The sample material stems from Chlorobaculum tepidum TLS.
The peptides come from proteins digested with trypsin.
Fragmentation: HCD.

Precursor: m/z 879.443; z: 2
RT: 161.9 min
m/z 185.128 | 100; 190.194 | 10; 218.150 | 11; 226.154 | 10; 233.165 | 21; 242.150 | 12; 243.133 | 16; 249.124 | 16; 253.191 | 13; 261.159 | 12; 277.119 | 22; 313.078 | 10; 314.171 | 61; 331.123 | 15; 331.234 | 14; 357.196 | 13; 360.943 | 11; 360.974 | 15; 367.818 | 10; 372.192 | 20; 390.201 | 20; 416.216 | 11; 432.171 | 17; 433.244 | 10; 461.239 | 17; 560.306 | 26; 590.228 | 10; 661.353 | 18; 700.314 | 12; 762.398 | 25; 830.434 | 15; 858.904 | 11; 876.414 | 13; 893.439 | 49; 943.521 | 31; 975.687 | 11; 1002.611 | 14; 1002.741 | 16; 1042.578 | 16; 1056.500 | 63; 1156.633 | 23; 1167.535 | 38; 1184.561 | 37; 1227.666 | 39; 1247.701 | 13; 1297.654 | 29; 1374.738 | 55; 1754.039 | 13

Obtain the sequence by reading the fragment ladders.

For the precursor at m/z 879.443 in charge state 2+, the neutral mass is 1756.871 Da.

Start at 19.018 (water plus a proton) and follow the y series from the C-terminus:
y2 218.150: +199.132 = a gap (could be A + K, in either order)
y3 331.234: +113.084 = L/I
y5 560.306: +229.072 = a gap (could be D + N, in either order)
y6 661.353: +101.047 = T
y7 762.398: +101.045 = T
y8 893.439: +131.041 = M
y9 1056.500: +163.061 = Y
y10 1184.561: +128.061 = Q
y11 1297.654: +113.093 = L/I
What is left from the last y ion to MH+: 460.22 = a stretch that the mass alone does not identify

Take a proton (1.007) as the start and read the b series from the N-terminus:
b2 185.128: +184.121 = a gap (could be A + L/I, in either order)
b3 314.171: +129.043 = E
b4 461.239: +147.068 = F

Sequence with mass gaps: [184.121 Da]EFLQYMTT[229.072 Da]L[199.132 Da]. Each L may be isoleucine.

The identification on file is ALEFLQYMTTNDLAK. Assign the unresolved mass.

184.121 Da is AL, whose residues add up to 184.121.
229.072 Da is ND, whose residues add up to 229.070.
199.132 Da is AK, whose residues add up to 199.132.
Whole peptide: calculated 1756.871 Da, measured 1756.871.

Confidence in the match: 99%
Peak identities:
b2 185.128
y2 218.150
int(FL-CO) 233.165
int(LQ) 242.150
int(LE) 243.133
int(EF-CO) 249.124
int(FL) 261.159
int(EF) 277.119
b3 314.171
int(TND) 331.123
y3 331.234
int(LEF-H2O) 372.192
int(LEF) 390.201
int(TTND) 432.171
a4 433.244
b4 461.239
y5 560.306
y6 661.353
y7 762.398
y8-NH3 876.414
y8 893.439
y9 1056.500
y10-NH3 1167.535
y10 1184.561
y11 1297.654
Probably mixed in: MGPVFANVILADEINR [z=2] - y7 830.434, y8 943.521, b10 1042.578, y10 1156.633, y11 1227.666, y12 1374.738